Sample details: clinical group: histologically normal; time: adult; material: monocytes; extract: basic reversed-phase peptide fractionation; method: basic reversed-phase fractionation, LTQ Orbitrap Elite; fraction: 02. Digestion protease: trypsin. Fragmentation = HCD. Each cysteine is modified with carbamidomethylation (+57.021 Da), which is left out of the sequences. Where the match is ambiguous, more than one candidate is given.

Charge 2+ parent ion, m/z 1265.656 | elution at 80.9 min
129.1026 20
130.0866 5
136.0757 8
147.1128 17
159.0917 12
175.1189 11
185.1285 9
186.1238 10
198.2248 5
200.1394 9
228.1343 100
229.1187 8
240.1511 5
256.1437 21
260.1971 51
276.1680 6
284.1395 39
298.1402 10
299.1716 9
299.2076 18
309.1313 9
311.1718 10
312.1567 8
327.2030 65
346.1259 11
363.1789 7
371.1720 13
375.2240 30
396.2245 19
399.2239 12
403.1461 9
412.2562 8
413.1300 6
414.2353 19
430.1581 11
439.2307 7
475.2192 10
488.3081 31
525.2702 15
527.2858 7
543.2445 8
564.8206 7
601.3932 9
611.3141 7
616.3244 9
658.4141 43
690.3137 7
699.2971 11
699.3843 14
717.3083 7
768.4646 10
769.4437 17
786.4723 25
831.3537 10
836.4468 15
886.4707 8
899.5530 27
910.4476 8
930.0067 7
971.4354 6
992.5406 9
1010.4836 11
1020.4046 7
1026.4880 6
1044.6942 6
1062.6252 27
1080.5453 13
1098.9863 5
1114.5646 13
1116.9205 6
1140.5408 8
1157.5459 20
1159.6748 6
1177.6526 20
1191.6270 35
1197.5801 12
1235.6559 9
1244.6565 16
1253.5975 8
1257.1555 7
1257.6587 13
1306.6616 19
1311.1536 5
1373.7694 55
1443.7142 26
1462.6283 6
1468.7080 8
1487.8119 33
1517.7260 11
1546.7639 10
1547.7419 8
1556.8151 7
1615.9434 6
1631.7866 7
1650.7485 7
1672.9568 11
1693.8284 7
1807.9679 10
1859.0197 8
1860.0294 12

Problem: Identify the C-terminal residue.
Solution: It is lysine (K).

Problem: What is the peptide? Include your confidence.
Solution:
- [Carbamyl]-ALVSEEGEGKNPVDYIQGLLDLK, very strong

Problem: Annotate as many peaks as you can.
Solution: {"y1": 147.1128, "y2": 260.1971, "y3": 375.2240, "y4": 488.3081, "y5": 601.3932, "y6": 658.4141, "y7": 786.4723, "y8": 899.5530, "y9": 1062.6252, "y10": 1177.6526, "y12": 1373.7694, "y13": 1487.8119, "y17^2": 930.0067, "b2": 228.1343, "b3": 327.2030, "b4": 414.2353, "b11": 1157.5459, "y1-H2O": 129.1026, "y1-NH3": 130.0866, "y7-H2O": 768.4646, "y7-NH3": 769.4437, "b4-H2O": 396.2245, "b5-H2O": 525.2702, "a2": 200.1394, "a3": 299.2076, "internal-GK": 186.1238, "internal-LD": 229.1187, "internal-IQG": 299.1716, "internal-NPV": 311.1718, "internal-PVD": 312.1567, "internal-SEE": 346.1259, "internal-GLLD": 399.2239, "internal-SEEG": 403.1461, "internal-IQGL": 412.2562, "internal-PVDY": 475.2192, "Imm-Y": 136.0757}

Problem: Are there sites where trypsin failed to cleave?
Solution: missed=1; after K10.